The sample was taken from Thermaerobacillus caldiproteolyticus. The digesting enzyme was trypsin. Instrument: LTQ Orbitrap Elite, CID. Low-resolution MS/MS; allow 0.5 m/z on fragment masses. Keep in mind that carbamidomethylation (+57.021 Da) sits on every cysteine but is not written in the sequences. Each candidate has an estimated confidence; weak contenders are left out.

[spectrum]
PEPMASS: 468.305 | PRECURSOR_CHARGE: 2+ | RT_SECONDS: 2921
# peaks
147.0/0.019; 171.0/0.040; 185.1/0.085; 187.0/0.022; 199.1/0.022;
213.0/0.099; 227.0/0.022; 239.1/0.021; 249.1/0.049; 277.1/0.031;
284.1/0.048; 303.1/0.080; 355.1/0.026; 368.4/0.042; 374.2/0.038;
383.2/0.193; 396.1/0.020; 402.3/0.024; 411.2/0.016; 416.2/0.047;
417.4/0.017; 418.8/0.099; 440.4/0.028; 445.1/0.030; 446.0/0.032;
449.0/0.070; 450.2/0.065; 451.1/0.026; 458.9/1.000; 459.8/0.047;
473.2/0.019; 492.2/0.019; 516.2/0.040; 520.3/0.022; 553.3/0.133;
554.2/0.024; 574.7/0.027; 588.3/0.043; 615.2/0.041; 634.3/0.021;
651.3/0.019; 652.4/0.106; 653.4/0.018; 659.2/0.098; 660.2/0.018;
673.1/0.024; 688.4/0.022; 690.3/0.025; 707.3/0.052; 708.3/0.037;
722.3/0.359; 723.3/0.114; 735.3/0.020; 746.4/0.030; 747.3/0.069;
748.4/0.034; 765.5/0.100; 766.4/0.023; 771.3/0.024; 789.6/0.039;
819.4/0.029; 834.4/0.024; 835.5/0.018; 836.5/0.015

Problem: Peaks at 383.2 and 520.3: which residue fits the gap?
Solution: The peaks are 137.1 apart, matching histidine (H) with residue mass 137.1.

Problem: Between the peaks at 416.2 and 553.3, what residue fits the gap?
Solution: Between the peaks lies a gap of 137.1, matching histidine (H), for which the residue mass is 137.1.

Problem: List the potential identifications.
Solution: VALVHGIVK, 99%

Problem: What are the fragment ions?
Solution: 171.0 -> b2 | 277.1 -> y5^2 | 284.1 -> b3 | 383.2 -> b4 | 416.2 -> y4 | 417.4 -> y4+i | 418.8 -> y8^2 | 458.9 -> precursor-H2O^2 | 520.3 -> b5 | 553.3 -> y5 | 554.2 -> y5+i | 634.3 -> y6-H2O | 652.4 -> y6 | 653.4 -> y6+i | 690.3 -> b7 | 765.5 -> y7 | 766.4 -> y7+i

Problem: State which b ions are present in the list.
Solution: b2, b3, b4, b5 and b7.

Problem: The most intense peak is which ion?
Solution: The ion observed at m/z 458.9 is precursor-H2O^2. It represents the whole peptide after loss of water.